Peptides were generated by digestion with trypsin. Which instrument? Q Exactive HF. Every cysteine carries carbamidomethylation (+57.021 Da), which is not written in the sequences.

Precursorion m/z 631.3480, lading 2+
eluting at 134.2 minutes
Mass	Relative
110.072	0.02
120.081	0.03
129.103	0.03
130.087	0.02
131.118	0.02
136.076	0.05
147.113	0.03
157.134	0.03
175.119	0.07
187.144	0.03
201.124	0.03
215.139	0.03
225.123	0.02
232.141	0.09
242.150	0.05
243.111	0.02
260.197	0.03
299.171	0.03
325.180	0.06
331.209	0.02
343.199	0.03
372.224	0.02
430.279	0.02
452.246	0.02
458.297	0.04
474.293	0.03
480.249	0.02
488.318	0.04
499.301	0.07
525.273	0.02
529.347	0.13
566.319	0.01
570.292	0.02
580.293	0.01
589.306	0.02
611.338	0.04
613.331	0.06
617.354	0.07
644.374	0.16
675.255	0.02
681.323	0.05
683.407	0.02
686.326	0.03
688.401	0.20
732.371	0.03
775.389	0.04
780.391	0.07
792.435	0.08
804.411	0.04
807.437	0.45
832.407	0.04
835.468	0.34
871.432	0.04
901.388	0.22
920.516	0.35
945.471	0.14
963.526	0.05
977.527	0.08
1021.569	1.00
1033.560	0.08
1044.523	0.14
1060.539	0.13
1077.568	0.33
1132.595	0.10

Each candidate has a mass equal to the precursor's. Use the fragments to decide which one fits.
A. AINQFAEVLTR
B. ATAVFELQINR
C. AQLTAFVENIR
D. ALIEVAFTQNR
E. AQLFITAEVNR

A fits best. The matched b and y ions number 8 for A, 2 for B, 1 for C, 2 for D and 1 for E.

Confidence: high, 99%
Identified fragments: 175.119 y1; 488.318 y4; 617.354 y5; 688.401 y6; 835.468 y7; 963.526 y8; 1077.568 y9; 299.171 b3; 372.224 y3-NH3; 1060.539 y9-NH3; 157.134 a2; 120.081 Imm-F